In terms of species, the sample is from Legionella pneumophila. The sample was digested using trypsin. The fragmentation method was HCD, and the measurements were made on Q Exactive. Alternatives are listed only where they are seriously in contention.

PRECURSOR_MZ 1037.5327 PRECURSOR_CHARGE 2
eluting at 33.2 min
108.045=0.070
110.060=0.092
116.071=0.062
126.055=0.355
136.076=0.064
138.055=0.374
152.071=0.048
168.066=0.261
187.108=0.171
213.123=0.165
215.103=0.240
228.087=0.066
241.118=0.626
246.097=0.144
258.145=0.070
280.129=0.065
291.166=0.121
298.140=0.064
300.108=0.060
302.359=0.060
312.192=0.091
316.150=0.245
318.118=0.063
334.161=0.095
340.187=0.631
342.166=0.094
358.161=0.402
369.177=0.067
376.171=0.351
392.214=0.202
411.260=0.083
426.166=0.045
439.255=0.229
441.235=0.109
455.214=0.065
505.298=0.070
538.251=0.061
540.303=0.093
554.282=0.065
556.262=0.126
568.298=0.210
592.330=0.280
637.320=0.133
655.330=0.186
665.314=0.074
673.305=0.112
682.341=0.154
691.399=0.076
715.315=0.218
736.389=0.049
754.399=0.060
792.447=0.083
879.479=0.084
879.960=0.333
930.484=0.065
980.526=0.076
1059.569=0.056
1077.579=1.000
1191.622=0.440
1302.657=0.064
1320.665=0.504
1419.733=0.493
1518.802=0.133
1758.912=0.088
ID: DVTPE[Methyl]VVENPTSTVSLTGSK - 90%
Modified residues: methylation on E5 | Precursor mass error: +1.5 ppm | Matched intensity: 68% | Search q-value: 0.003 | Neutral mass: 2073.051 Da | Order not fixed by the main ion series: D1-V2, P4-E5, G18-K20
Peak assignments:
ion	m/z
a2	187.108
int. PE[Methyl]-28	213.123
b2	215.103
int. PE[Methyl]	241.118
y3	291.166
b3-18	298.140
b3	316.150
int. PE[Methyl]V	340.187
int. TPE[Methyl]	342.166
y4	392.214
int. PE[Methyl]VV	439.255
int. VTPE[Methyl]	441.235
y5	505.298
b5-18	538.251
b5	556.262
int. PE[Methyl]VVE	568.298
y6	592.330
b6-18	637.320
b6	655.330
int. PE[Methyl]VVEN	682.341
y7	691.399
b7-18	736.389
b7	754.399
y8	792.447
y9	879.479
y17^2	879.960
y18^2	930.484
y10	980.526
y11-18	1059.569
y11	1077.579
y12	1191.622
y13-18	1302.657
y13	1320.665
y14	1419.733
y15	1518.802
y17	1758.912